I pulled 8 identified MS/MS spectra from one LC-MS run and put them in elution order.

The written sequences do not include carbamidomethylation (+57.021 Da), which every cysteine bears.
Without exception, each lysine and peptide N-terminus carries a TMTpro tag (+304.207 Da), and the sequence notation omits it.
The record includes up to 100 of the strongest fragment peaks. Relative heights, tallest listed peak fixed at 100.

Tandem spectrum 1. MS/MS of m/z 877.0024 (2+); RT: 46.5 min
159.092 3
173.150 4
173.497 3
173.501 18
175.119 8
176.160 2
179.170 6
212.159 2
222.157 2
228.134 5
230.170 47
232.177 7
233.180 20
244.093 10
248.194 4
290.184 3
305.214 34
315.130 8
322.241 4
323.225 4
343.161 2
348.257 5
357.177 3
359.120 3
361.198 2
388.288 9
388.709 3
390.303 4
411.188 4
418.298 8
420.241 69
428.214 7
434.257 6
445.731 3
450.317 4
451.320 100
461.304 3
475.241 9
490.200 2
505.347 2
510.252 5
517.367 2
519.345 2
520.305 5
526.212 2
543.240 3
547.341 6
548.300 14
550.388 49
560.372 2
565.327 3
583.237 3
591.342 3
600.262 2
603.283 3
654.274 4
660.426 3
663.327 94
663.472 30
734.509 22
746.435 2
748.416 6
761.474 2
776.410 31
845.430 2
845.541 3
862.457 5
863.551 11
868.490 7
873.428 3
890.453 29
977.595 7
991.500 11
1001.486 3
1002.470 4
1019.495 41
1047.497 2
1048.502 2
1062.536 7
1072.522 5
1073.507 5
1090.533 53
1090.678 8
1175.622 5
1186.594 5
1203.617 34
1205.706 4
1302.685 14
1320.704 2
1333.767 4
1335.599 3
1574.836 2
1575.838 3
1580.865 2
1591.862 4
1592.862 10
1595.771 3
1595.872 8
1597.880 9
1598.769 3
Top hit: DQDLNEALVK (prob. 99%)
Modifications: only the fixed ones | Measured neutral mass: 1751.990 Da
Interpreted peaks: y(1) = 451.32; b(3) = 663.33; b(1) = 420.24; b(7) = 1090.53; y(2) = 550.39; b(6) = 1019.50; cleaved tag = 305.21; b(8) = 1203.62; b(4) = 776.41; y(3) = 663.47; b(5) = 890.45; y(4) = 734.51; b(2) = 548.30; b(9) = 1302.69; a(6) = 991.50; y(5) = 863.55; internal QD = 244.09; y(7) = 1090.68; internal NEA = 315.13; y(6) = 977.60; internal LNEA = 428.21; precursor-NH3^2 = 868.49; a(7) = 1062.54; a(4) = 748.42; a(8) = 1175.62; b(7)-H2O = 1072.52; a(5) = 862.46; b(8)-NH3 = 1186.59; b(7)-NH3 = 1073.51; a(2) = 520.31; internal LN = 228.13; b(6)-NH3 = 1002.47; y(8) = 1205.71; y(9) = 1333.77; b(5)-NH3 = 873.43; internal QDL = 357.18; y(5)-H2O = 845.54; b(6)-H2O = 1001.49; internal DLN = 343.16

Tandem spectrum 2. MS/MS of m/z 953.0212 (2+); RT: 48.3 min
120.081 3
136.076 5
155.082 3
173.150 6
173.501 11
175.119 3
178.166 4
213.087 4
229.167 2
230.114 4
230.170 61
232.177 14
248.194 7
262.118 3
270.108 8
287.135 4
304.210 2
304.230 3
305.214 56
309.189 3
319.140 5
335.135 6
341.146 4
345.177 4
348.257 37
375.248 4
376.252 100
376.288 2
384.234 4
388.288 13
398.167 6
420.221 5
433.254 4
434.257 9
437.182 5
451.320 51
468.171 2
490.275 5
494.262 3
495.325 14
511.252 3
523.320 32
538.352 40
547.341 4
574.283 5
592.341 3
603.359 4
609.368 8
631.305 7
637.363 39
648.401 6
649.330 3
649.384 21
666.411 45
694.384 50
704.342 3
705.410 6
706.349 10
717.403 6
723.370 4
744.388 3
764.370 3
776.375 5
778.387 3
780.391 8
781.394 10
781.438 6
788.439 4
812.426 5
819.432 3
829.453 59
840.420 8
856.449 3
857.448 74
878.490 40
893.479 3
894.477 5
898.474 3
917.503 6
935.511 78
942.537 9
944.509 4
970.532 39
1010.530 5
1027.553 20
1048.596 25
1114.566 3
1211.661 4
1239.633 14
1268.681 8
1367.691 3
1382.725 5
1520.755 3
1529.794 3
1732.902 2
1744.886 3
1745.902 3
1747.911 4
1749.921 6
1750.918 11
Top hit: AFNGYLGPDQSK (prob. 99%)
Modifications: only the fixed ones | Measured neutral mass: 1904.028 Da
Interpreted peaks: b(1) = 376.25; y(6) = 935.51; b(5) = 857.45; a(5) = 829.45; cleaved tag = 305.21; y(1) = 451.32; b(4) = 694.38; y(3) = 666.41; y(2) = 538.35; y(5) = 878.49; b(6) = 970.53; b(3) = 637.36; a(1) = 348.26; b(2) = 523.32; y(7) = 1048.60; y(3)-NH3 = 649.38; b(7) = 1027.55; a(2) = 495.33; b(9) = 1239.63; a(6) = 942.54; y(9) = 1268.68; b(5)-NH3 = 840.42; internal GPD = 270.11; a(3) = 609.37; y(3)-H2O = 648.40; y(4) = 781.44; internal GPDQ = 398.17; y(6)-H2O = 917.50; internal NGY = 335.14; internal FNG = 319.14; imm(Y) = 136.08; b(7)-NH3 = 1010.53; y(10) = 1382.73; y(8) = 1211.66; internal PDQ = 341.15; internal PD = 213.09; precursor-NH3^2 = 944.51; imm(F) = 120.08; b(10) = 1367.69; y(11) = 1529.79; internal GP = 155.08; internal FN = 262.12

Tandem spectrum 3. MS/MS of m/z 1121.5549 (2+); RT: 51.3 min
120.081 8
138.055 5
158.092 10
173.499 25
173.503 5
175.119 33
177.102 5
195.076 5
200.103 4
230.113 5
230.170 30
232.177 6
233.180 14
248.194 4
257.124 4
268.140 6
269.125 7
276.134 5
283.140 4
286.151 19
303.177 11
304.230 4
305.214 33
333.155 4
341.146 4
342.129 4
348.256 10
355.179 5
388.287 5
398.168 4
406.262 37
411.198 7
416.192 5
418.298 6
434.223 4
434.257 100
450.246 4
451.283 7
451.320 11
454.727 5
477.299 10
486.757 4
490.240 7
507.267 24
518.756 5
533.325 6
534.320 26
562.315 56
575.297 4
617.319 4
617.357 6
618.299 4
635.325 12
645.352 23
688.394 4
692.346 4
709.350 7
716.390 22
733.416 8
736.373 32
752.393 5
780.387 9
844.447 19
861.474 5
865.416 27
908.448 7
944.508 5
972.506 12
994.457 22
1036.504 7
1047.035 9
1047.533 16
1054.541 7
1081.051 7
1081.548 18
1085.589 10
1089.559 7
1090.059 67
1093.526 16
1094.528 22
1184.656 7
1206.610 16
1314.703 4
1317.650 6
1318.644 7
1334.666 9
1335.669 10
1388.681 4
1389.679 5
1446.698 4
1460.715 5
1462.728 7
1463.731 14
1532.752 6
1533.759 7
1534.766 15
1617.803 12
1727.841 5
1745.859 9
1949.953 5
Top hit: EQM[Oxidation]AQQLVEETQGFQR (prob. 99%)
Modifications: oxidation on M3 | Measured neutral mass: 2241.095 Da
Interpreted peaks: b(1) = 434.26; b(2) = 562.32; a(1) = 406.26; cleaved tag = 305.21; y(1) = 175.12; y(6) = 736.37; y(7) = 865.42; a(2) = 534.32; y(4) = 507.27; b(3)-CH4SO = 645.35; b(4)-CH4SO = 716.39; y(8) = 994.46; b(5)-CH4SO = 844.45; y(2)-NH3 = 286.15; y(10) = 1206.61; y(9) = 1093.53; b(6)-CH4SO = 972.51; y(5) = 635.33; y(2) = 303.18; b(7)-CH4SO = 1085.59; y(1)-NH3 = 158.09; y(11) 13C = 1335.67; b(4) = 780.39; y(11) = 1334.67; imm(F) = 120.08; y(4)-NH3 = 490.24; y(13) = 1533.76; y(11)-NH3 13C = 1318.64; b(3) = 709.35; precursor-CH4SO^2 = 1089.56; b(6) = 1036.50; y(12) = 1462.73; b(5) = 908.45; b(8)-CH4SO = 1184.66; y(11)-NH3 = 1317.65; a(4) = 752.39; internal FQ = 276.13; internal TQ = 230.11; y(5)-NH3 = 618.30; internal QQ = 257.12; internal AQ = 200.10; y(3) = 450.25; internal QGF = 333.16

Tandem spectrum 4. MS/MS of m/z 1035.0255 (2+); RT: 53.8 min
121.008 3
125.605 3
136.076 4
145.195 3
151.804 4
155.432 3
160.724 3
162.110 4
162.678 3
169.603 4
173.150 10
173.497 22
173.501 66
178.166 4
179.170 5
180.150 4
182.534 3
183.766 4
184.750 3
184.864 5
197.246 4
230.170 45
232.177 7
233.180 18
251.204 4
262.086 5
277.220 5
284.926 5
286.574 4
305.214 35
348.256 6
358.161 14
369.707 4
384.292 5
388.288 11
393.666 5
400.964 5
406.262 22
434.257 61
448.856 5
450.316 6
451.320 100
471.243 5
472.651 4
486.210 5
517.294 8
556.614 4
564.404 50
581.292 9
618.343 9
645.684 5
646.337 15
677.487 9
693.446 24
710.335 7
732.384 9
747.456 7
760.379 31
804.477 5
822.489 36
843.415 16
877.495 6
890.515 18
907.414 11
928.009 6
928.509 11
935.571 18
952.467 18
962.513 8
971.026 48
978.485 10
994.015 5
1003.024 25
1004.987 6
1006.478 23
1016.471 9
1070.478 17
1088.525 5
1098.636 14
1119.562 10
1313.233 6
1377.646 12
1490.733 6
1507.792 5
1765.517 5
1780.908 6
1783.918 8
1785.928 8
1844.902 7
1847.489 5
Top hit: EM[Oxidation]ENM[Oxidation]YIEELK (prob. 99%)
Modifications: oxidation on M2 and oxidation on M5 | Measured neutral mass: 2068.036 Da
Interpreted peaks: y(1) = 451.32; b(1) = 434.26; y(2) = 564.40; y(4) = 822.49; cleaved tag = 305.21; b(4)-CH4SO = 760.38; precursor-CH4SO^2 = 1003.02; y(3) = 693.45; a(1) = 406.26; y(5) = 935.57; b(6)-CH4SO = 1070.48; b(3)-CH4SO = 646.34; y(6) = 1098.64; b(5)-CH4SO = 907.41; b(2) = 581.29; b(2)-CH4SO = 517.29; b(3) = 710.34; y(4)-H2O = 804.48; imm(Y) = 136.08

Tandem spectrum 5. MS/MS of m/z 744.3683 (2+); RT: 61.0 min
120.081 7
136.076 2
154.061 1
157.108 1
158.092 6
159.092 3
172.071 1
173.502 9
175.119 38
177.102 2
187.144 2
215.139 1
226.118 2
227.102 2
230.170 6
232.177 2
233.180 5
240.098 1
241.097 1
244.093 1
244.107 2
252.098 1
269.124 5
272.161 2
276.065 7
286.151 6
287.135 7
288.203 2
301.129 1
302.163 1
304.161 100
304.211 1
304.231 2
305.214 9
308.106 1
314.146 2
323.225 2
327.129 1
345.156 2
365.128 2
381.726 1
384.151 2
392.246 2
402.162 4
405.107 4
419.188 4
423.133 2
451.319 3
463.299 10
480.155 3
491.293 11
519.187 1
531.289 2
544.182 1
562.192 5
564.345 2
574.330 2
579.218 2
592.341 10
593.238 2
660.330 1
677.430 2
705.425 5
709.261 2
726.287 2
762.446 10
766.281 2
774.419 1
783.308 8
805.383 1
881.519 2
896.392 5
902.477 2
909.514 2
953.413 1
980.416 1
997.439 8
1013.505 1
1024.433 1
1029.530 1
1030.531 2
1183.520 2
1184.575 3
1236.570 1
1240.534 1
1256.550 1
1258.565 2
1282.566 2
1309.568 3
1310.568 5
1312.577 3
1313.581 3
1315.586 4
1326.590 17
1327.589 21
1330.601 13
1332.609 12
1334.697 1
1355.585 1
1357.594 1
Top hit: WTLGFCDER (prob. 99%)
Modifications: only the fixed ones | Measured neutral mass: 1486.722 Da
Interpreted peaks: y(2) = 304.16; y(1) = 175.12; b(1) = 491.29; b(4) = 762.45; a(1) = 463.30; b(2) = 592.34; cleaved tag = 305.21; y(8) = 997.44; y(6) = 783.31; imm(F) = 120.08; y(2)-NH3 = 287.14; internal CD = 276.07; y(1)-NH3 = 158.09; y(2)-H2O = 286.15; y(7) = 896.39; b(3) = 705.43; y(4)-NH3 = 562.19; y(3)-NH3 = 402.16; y(3) = 419.19; internal CDE = 405.11; b(7) = 1184.58; internal GFCD = 480.16; imm(W) = 159.09; y(4) = 579.22; internal FCD = 423.13; b(2)-H2O = 574.33; a(5) = 881.52; internal TL-CO = 187.14; b(5) = 909.51; y(5) = 726.29; y(5)-NH3 = 709.26; a(3) = 677.43; internal GFC = 365.13; internal TLG = 272.16; y(6)-NH3 = 766.28; a(2) = 564.35; internal TL = 215.14; y(8)-NH3 = 980.42; internal FC = 308.11; y(1)-H2O = 157.11

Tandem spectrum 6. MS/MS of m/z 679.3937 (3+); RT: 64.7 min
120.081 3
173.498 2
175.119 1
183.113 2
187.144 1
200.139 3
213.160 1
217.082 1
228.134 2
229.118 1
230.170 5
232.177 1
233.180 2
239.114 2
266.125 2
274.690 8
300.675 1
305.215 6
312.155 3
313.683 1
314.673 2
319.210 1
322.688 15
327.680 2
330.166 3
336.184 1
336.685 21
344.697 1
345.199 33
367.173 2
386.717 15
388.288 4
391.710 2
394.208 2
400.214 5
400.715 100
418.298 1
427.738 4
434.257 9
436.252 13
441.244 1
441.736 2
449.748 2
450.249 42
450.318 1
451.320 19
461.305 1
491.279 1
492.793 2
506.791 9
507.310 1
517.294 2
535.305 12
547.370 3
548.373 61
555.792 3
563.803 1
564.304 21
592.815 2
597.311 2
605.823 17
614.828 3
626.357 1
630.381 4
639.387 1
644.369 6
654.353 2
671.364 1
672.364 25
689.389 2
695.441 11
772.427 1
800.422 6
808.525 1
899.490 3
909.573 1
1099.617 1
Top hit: ETHQVLDTLFPK (prob. 99%)
Modifications: only the fixed ones | Measured neutral mass: 2035.159 Da
Interpreted peaks: b(4)^2 = 400.72; y(2) = 548.37; b(5)^2 = 450.25; b(3) = 672.36; b(7)^2 = 564.30; b(3)^2 = 336.69; y(1) = 451.32; b(8)-H2O^2 = 605.82; b(2) = 535.31; y(3) = 695.44; b(6)^2 = 506.79; b(1) = 434.26; y(2)^2 = 274.69; a(3) = 644.37; cleaved tag = 305.22; b(4) = 800.42; internal LDT-H2O = 312.16; b(8)^2 = 614.83; b(7)-NH3^2 = 555.79; imm(F) = 120.08; internal QV-CO = 200.14; internal LDT = 330.17; b(5) = 899.49; b(3)-H2O^2 = 327.68; b(4)-H2O^2 = 391.71; b(3)-H2O = 654.35; b(2)-H2O = 517.29; internal THQ = 367.17; internal QV = 228.13; internal HQ = 266.13; b(5)-NH3^2 = 441.74; internal TH = 239.11; internal DT = 217.08; internal VL = 213.16; a(2) = 507.31; a(4) = 772.43; b(9)^2 = 671.36; y(5) = 909.57; internal LD = 229.12; b(5)-H2O^2 = 441.24; y(4) = 808.53

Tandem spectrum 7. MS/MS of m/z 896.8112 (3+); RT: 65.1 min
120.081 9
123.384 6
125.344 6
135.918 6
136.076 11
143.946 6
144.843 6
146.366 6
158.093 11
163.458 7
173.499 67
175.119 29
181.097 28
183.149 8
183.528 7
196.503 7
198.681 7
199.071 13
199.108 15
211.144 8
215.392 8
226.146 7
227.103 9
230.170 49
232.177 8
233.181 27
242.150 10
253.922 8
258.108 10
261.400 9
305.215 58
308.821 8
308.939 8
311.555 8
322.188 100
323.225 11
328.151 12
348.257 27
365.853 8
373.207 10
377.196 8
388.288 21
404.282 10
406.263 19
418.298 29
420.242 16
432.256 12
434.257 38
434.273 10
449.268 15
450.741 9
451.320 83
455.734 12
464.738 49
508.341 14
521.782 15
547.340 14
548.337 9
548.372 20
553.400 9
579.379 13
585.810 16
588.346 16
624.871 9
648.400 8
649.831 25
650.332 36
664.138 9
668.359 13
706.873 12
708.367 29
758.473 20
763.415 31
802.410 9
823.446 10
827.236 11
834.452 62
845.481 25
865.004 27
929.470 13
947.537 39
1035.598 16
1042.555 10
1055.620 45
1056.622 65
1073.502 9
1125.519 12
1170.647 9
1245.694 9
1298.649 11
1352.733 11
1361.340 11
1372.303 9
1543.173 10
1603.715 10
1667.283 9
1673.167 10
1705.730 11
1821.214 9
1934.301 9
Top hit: ELSEALPETPM[Oxidation]DPITGVGVVASR (prob. 99%)
Modifications: oxidation on M11 | Measured neutral mass: 2687.412 Da
Interpreted peaks: b(5) = 834.45; cleaved tag = 305.22; y(11) = 1055.62; b(6) = 947.54; b(1) = 434.26; b(4) = 763.42; y(1) = 175.12; y(9) = 845.48; a(1) = 406.26; y(6) = 588.35; b(2) = 547.34; internal PET = 328.15; y(4) = 432.26; y(1)-NH3 = 158.09; y(12) = 1170.65

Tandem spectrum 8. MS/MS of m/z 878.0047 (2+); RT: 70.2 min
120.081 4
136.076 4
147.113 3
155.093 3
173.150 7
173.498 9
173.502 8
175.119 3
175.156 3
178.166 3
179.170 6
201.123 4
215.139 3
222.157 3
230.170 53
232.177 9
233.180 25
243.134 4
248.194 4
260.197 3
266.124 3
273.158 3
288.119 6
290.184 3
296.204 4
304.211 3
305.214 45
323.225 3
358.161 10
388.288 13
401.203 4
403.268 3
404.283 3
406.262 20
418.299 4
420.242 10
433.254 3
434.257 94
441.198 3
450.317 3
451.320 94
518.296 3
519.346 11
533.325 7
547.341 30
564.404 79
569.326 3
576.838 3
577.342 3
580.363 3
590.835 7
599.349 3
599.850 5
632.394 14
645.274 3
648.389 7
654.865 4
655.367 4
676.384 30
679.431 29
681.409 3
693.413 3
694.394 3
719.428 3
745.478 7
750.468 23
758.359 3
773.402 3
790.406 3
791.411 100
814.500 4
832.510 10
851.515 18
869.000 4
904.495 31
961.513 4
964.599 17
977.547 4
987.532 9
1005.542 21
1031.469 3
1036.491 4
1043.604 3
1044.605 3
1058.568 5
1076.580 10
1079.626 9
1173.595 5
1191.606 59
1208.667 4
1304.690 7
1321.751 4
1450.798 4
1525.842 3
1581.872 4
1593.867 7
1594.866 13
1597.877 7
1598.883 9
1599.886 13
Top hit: LEEDIEASLK (prob. 99%)
Modifications: only the fixed ones | Measured neutral mass: 1753.995 Da
Interpreted peaks: b(4) = 791.41; y(1) = 451.32; y(2) = 564.40; b(8) = 1191.61; cleaved tag = 305.21; b(5) = 904.50; b(2) = 547.34; b(3) = 676.38; y(5) = 851.52; y(6) = 964.60; a(2) = 519.35; internal EDI = 358.16; y(7) = 1079.63; b(9) = 1304.69; a(3) = 648.39; internal EAS = 288.12; b(8)-H2O = 1173.60; internal SL = 201.12; precursor-H2O^2 = 869.00; b(1) = 418.30; y(8) = 1208.67; internal IEAS = 401.20; internal IE = 243.13; internal IE-CO = 215.14; b(4)-H2O = 773.40

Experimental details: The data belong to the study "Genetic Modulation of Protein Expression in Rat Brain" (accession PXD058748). This one is from Rattus norvegicus. Recorded for this sample: material: whole brain. Peptides were produced with trypsin as the protease. Fragmentation was carried out by HCD, with Orbitrap Fusion as the instrument.